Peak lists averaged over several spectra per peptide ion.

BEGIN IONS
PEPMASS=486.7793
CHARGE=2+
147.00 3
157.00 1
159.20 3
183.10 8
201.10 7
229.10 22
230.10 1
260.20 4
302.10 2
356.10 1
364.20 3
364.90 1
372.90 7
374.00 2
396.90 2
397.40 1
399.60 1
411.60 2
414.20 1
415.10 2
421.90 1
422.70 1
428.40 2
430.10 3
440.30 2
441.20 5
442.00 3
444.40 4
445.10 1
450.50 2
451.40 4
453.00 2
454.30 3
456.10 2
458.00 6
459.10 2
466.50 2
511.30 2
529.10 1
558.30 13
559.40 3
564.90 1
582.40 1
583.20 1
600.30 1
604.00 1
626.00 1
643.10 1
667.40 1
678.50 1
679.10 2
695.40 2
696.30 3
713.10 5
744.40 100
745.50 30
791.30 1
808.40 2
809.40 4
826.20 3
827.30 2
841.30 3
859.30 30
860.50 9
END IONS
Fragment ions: 147.00 is y1 +K, 260.20 is y2 +L, 444.40 is y4 +AL, 558.30 is y5 +N, 744.40 is y6 +W, 859.30 is y7 +D, 229.10 is b2 +ID, 415.10 is b3 +W, 713.10 is b6 +NAL, 826.20 is b7 +L, 841.30 is y7-18, 696.30 is b6-17, 808.40 is b7-18, 809.40 is b7-17, 201.10 is a2, 159.20 is W immonium, 559.40 is y5 M+1, 745.50 is y6 M+1, 827.30 is b7 M+1
Proposed sequence: IDWNALLK
Chance of being right: 0.99
Close rivals: -
PTMs: none
Molecular formula: C46H73N11O12
Calculated monoisotopic mass: 971.5440 Da
Backbone bonds with an ion: 6 of 7
Organism: Schizosaccharomyces pombe
Residues the ladder does not order: A5-L6

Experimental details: Taxonomy: Schizosaccharomyces pombe. Fragmented by CID. The fragment scans are low resolution (about ±0.5 m/z).